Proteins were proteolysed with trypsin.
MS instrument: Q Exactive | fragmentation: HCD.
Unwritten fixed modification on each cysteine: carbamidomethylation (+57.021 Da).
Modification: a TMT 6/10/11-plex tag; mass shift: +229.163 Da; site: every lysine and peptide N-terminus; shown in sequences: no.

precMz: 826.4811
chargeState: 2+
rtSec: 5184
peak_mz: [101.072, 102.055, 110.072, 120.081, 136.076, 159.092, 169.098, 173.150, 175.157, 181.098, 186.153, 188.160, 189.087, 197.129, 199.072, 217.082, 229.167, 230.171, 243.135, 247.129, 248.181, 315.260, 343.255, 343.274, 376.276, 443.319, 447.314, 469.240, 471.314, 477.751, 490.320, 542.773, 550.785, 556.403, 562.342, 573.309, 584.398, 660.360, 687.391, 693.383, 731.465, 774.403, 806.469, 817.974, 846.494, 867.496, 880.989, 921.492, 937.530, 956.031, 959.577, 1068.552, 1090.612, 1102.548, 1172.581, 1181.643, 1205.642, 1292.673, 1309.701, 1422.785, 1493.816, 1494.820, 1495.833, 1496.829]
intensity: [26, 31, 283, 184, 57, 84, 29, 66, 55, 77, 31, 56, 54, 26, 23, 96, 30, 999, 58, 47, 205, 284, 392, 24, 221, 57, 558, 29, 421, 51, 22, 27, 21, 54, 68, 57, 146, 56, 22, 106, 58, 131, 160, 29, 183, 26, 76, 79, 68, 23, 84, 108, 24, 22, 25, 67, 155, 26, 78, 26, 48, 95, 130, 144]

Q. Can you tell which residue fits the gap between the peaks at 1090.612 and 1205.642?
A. The residue matching the gap of 115.030 is aspartate (D), residue mass 115.027.

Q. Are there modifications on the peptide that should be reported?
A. The answer is no.

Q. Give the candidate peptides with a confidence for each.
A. IQIFDLMDAK (0.99)

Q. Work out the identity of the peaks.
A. 101.072 -> Q immonium; 120.081 -> F immonium; 230.171 -> cleaved tag; 315.260 -> a1; 343.255 -> b1; 376.276 -> y1; 443.319 -> a2; 447.314 -> y2; 471.314 -> b2; 556.403 -> a3; 562.342 -> y3; 584.398 -> b3; 693.383 -> y4; 731.465 -> b4; 806.469 -> y5; 817.974 -> precursor-17^2+; 846.494 -> b5; 921.492 -> y6; 959.577 -> b6; 1068.552 -> y7; 1090.612 -> b7; 1181.643 -> y8; 1205.642 -> b8; 1292.673 -> y9-17; 1309.701 -> y9

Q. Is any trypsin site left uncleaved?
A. Count: 0.

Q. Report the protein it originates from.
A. NEK6-subfamily protein kinase (NEK7, A0A669CR22), residues 66 to 75.

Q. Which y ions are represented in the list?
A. y1, y2, y3, y4, y5, y6, y7, y8 and y9.